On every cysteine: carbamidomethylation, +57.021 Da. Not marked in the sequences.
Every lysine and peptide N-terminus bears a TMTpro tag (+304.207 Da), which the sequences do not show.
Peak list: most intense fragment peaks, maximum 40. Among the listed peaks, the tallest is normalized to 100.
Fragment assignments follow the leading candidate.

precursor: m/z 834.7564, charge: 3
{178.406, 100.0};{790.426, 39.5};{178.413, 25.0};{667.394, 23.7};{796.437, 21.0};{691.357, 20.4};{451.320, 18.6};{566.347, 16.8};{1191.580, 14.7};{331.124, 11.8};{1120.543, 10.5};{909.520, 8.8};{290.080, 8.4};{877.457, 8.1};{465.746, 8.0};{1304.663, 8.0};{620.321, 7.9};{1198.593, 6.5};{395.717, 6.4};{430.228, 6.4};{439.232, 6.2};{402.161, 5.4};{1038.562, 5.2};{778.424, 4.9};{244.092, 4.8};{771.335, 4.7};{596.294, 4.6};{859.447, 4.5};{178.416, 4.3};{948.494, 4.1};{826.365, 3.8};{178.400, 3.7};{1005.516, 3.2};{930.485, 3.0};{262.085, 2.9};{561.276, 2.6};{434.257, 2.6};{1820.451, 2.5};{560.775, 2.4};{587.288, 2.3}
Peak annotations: 451.320 is y1 +K, 566.347 is y2 +D, 667.394 is y3 +T, 796.437 is y4 +E, 909.520 is y5 +I, 1038.562 is y6 +E, 1198.593 is y7 +C, 434.257 is b1 +E, 620.321 is b3 +GE, 691.357 is b4 +A, 790.426 is b5 +V, 877.457 is b6 +S, 948.494 is b7 +A, 1005.516 is b8 +G, 1120.543 is b9 +D, 1191.580 is b10 +A, 1304.663 is b11 +L, 778.424 is y4-H2O, 859.447 is b6-H2O, 930.485 is b7-H2O, 244.092 is internal AGD, 262.085 is internal CE-CO, 290.080 is internal CE, 331.124 is internal SAGD
Top candidate: EGEAVSAGDALCEIETDK
Reliability: confident
PTMs: only the fixed ones
Chemical formula: C92[13C]14H174N22[15N]4O40S
Theoretical neutral mass: 2501.2452 Da
Error: +0.8 ppm
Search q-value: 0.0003
From protein: Pyruvate dehydrogenase protein X component, mitochondrial (PDHX, O00330)
Taxon: Homo sapiens
Order taken from the database: G2-E3

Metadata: Organism: Homo sapiens. Sample details: strain: HCT116; material: cell lysate; extract: soluble fraction after 48-58 °C heat gradient; multiplexed treatments: water control, O-acetyl-ADP-ribose, ADP-ribose, nicotinamide, NAD, AMP (1 mM each). Enzymatic digestion was performed using trypsin. Measured on Orbitrap Fusion Lumos (HCD).